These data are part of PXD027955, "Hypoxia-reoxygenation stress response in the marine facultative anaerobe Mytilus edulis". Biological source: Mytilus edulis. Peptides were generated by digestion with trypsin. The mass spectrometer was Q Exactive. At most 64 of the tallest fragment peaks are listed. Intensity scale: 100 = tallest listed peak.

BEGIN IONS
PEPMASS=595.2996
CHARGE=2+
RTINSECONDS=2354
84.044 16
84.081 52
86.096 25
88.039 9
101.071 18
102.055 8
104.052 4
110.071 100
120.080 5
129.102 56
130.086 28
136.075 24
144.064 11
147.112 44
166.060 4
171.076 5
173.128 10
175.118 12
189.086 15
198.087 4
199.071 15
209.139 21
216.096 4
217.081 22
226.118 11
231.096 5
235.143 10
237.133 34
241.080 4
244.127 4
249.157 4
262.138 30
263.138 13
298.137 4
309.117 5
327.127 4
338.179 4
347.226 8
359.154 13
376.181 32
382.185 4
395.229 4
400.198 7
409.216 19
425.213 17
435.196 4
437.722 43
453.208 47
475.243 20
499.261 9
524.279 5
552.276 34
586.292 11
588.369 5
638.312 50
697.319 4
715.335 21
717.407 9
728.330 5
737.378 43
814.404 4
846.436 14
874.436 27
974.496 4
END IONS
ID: DTVHVYVNDK (confidence 90%)
Modified residues: none
Calculated mass: 1188.5775 Da
Precursor mass error: +6.0 ppm
Share of listed intensity explained: 77%
Organism: Mytilus edulis
Observed mass: 1188.585 Da
Explained peaks: 110.07 is imm. H, 129.10 is y1-H2O, 84.08 is imm. K-NH3, 638.31 is y5, 453.21 is b4, 147.11 is y1, 737.38 is y6, 437.72 is y7^2+, 237.13 is int VH, 552.28 is b5, 376.18 is y3, 262.14 is y2, 130.09 is y1-NH3, 874.44 is y7, 136.08 is imm. Y, 217.08 is b2, 715.34 is b6, 209.14 is int VH-CO, 425.21 is a4, 189.09 is a2, 199.07 is b2-H2O, 359.15 is y3-NH3, 263.14 is int VY, 586.29 is precursor-H2O^2+, 235.14 is int VY-CO, 88.04 is a1, 499.26 is int VHVY, 400.20 is int HVY, 524.28 is a5, 814.40 is b7, 298.14 is b3-H2O, 338.18 is int TVH, 244.13 is y2-H2O, 435.20 is b4-H2O